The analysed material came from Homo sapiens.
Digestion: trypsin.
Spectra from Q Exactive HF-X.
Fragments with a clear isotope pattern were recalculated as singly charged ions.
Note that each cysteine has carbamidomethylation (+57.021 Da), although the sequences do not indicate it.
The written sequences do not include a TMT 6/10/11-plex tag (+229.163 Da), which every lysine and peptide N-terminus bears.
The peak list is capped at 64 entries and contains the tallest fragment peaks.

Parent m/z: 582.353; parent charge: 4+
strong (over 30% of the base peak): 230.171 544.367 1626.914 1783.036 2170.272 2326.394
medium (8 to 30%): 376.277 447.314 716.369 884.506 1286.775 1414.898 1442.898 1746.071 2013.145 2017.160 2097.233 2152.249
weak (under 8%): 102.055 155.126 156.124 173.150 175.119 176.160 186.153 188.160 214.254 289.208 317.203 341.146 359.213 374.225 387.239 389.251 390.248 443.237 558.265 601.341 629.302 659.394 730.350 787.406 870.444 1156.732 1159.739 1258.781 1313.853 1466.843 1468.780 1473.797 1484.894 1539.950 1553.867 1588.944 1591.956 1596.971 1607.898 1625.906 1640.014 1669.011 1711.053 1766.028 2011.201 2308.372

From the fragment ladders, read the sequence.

Precursor m/z 582.353 at 4+ works out to 2325.383 Da neutral mass.

With water plus a proton (19.018) as the starting point, the y ladder from the C-terminus reads:
y1 376.277: +357.259 = K(+229.16)
y2 447.314: +71.037 = A
y3 544.367: +97.053 = P
y4 659.394: +115.027 = D
y ion 884.506: +225.112 = a gap that could be P + Q
The whole peptide (MH+) lies 1441.88 above the last y ion, matching a gap, left open

b ions, from the N-terminus, starting at a proton (1.007):
b1 317.203: +316.196 = S with the terminal +229.16
b2 374.225: +57.022 = G
b ion 1313.853: +939.628 = a gap, left open
b ion 1442.898: +129.045 = E
b ion 1539.950: +97.052 = P
b ion 1596.971: +57.021 = G
b ion 1783.036: +186.065 = a gap that could be W, or A + D, or E + G
Beyond the last b ion, up to the whole peptide (MH+, less water): 525.34 = a gap, left open

Across the two ladders, b 1596.971 to the complement of y 659.394: 71.03 = A

From these steps alone: SG{939.628}EPGADPAK.

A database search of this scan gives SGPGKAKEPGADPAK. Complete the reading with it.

The gap of 939.628 is PGK(+229.16)AK(+229.16), calculated 939.627.
Whole peptide: calculated 2325.383 Da, measured 2325.383.

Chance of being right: 99%
Fragment ions:
102.055 immonium E
230.171 intact tag
289.208 a1
317.203 b1
341.146 PGAD internal
374.225 b2
376.277 y1
447.314 y2
544.367 y3
659.394 y4
884.506 y7
1313.853 b7
1414.898 a8
1442.898 b8
1539.950 b9
1596.971 b10
1783.036 b12
2326.394 precursor